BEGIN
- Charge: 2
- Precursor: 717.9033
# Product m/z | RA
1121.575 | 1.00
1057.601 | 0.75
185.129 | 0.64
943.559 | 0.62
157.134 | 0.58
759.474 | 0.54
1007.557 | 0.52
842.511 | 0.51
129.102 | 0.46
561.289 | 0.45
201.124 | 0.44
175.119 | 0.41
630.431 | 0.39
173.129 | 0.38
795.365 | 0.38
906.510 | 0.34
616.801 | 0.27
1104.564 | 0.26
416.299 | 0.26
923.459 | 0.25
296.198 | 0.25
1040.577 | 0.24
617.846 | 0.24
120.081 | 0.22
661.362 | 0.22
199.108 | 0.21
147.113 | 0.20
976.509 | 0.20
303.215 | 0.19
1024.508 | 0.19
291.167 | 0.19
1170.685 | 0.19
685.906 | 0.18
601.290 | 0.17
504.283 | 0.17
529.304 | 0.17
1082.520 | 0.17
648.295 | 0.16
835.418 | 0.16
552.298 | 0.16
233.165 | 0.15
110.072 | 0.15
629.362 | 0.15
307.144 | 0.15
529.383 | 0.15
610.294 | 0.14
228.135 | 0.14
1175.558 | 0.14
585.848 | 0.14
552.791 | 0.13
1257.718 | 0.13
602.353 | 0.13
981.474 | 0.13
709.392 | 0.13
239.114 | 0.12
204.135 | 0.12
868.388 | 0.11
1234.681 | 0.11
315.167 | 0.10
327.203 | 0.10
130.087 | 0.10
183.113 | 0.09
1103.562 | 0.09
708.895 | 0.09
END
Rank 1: LSLNTM(ox)ETLLKR 99%
Modifications: oxidation on M6; Elemental formula: C61H111N17O20S; Bonds covered: 10 of 11; Neutral mass: 1433.792 Da; Stretches of unproven order: L3-N4
Annotated peaks:
  1057.601 y9-CH4SO
  943.559 y8-CH4SO
  759.474 y6
  1007.557 y8
  842.511 y7-CH4SO
  201.124 b2
  175.119 y1
  630.431 y5
  173.129 a2
  906.510 y7
  1104.564 y9-NH3
  416.299 y3
  296.198 b3-H2O
  617.846 y10++
  661.362 y11++
  303.215 y2
  1170.685 y10-CH4SO
  685.906 precursor-CH4SO++
  504.283 y8++
  529.304 b5
  552.298 y9-H2O++
  629.362 y11-CH4SO++
  529.383 y4
  228.135 int. LN
  585.848 y10-CH4SO++
  552.791 y9-NH3++
  1257.718 y11-CH4SO
  709.392 precursor-NH3++
  1234.681 y10
  315.167 int. SLN
  183.113 b2-H2O
  708.895 precursor-H2O++

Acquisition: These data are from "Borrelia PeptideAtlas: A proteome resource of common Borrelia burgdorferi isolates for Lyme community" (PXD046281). Organism(s): Borreliella burgdorferi. Experimental condition: run type: fraction series; strain: B31-5A4; extract: total proteome, high pH reversed-phase fractionation; fraction: fraction 3.